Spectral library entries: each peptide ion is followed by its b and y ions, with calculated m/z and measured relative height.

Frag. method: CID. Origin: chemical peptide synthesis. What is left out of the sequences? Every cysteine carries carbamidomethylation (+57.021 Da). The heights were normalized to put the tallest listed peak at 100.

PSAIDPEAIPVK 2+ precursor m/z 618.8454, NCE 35
> 185.092,"2" (b2)
> 246.181,"1" (y2)
> 256.129,"12" (b3)
> 343.234,"36" (y3)
> 369.213,"12" (b4)
> 377.229,"1" (y7++)
> 456.318,"7" (y4)
> 484.240,"56" (b5)
> 526.803,"4" (y10++)
> 527.355,"7" (y5)
> 570.319,"1" (y11++)
> 581.293,"1" (b6)
> 656.398,"2" (y6)
> 710.336,"5" (b7)
> 753.451,"100" (y7)
> 781.373,"7" (b8)
> 868.477,"55" (y8)
> 894.457,"33" (b9)
> 981.562,"20" (y9)
> 1052.599,"24" (y10)
> 1090.578,"6" (b11)
> 1139.631,"13" (y11)

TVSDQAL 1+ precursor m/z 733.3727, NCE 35
> 331.198,"16" (y3)
> 403.182,"5" (b4)
> 446.225,"2" (y4)
> 531.241,"35" (b5)
> 533.257,"36" (y5)
> 602.278,"100" (b6)

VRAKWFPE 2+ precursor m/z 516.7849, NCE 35
> 245.113,"69" (y2)
> 256.177,"5" (b2)
> 327.214,"2" (b3)
> 392.182,"14" (y3)
> 394.732,"5" (b6++)
> 443.258,"25" (b7++)
> 455.309,"10" (b4)
> 467.251,"3" (y7++)
> 641.388,"11" (b5)
> 777.393,"3" (y6)
> 788.457,"100" (b6)

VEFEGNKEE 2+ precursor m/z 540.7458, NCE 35
> 229.118,"33" (b2)
> 260.124,"1" (y4++)
> 277.103,"10" (y2)
> 353.156,"1" (y6++)
> 376.187,"8" (b3)
> 402.698,"2" (b7++)
> 405.198,"7" (y3)
> 426.690,"23" (y7++)
> 467.219,"18" (b8++)
> 491.212,"15" (y8++)
> 505.229,"22" (b4)
> 519.241,"21" (y4)
> 562.251,"2" (b5)
> 576.262,"32" (y5)
> 676.294,"5" (b6)
> 705.305,"25" (y6)
> 804.389,"11" (b7)
> 852.373,"100" (y7)
> 933.431,"31" (b8)
> 981.416,"4" (y8)

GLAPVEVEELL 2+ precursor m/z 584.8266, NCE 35
> 242.150,"7" (b3)
> 245.186,"14" (y2)
> 339.203,"2" (b4)
> 374.229,"9" (y3)
> 438.271,"16" (b5)
> 503.271,"46" (y4)
> 567.314,"100" (b6)
> 602.340,"58" (y5)
> 666.382,"54" (b7)
> 731.382,"22" (y6)
> 795.425,"16" (b8)
> 924.467,"21" (b9)
> 927.503,"25" (y8)
> 1037.551,"32" (b10)

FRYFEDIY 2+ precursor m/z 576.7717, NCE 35
> 182.081,"28" (y1)
> 295.165,"5" (y2)
> 304.177,"3" (b2)
> 410.192,"3" (y3)
> 429.693,"4" (b6++)
> 467.240,"1" (b3)
> 486.235,"99" (b7++)
> 539.235,"4" (y4)
> 614.309,"4" (b4)
> 743.351,"9" (b5)
> 849.367,"3" (y6)
> 858.378,"16" (b6)
> 971.462,"100" (b7)

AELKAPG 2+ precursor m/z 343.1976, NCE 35
> 173.092,"30" (y2)
> 201.087,"53" (b2)
> 244.129,"2" (y3)
> 305.682,"5" (b6++)
> 307.679,"3" (y6++)
> 314.171,"5" (b3)
> 372.224,"12" (y4)
> 442.266,"2" (b4)
> 485.308,"100" (y5)
> 513.303,"5" (b5)
> 614.351,"2" (y6)

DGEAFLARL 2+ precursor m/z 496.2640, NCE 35
> 173.056,"3" (b2)
> 288.203,"19" (y2)
> 302.098,"14" (b3)
> 310.200,"2" (y5++)
> 345.719,"1" (y6++)
> 359.240,"44" (y3)
> 373.135,"33" (b4)
> 410.240,"2" (y7++)
> 430.717,"100" (b8++)
> 472.324,"57" (y4)
> 520.204,"21" (b5)
> 619.393,"59" (y5)
> 633.288,"17" (b6)
> 690.430,"29" (y6)
> 704.325,"9" (b7)
> 819.472,"2" (y7)
> 860.426,"10" (b8)